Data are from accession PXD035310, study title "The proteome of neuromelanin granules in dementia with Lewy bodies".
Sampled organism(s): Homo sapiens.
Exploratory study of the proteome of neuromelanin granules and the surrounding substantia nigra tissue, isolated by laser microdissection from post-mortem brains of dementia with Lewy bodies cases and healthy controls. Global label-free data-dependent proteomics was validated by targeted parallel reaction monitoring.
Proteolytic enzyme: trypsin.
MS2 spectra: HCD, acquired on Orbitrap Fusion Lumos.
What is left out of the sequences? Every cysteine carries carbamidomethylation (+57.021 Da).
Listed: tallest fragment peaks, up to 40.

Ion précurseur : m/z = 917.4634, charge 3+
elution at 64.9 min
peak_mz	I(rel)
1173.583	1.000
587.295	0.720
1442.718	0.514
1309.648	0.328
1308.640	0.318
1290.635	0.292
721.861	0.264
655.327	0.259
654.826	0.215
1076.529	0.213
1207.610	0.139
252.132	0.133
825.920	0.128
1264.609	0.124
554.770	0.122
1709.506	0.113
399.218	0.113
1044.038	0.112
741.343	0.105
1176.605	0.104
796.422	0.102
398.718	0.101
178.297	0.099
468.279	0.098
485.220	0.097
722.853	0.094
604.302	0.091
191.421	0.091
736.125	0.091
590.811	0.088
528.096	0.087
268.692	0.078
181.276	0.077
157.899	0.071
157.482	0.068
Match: none found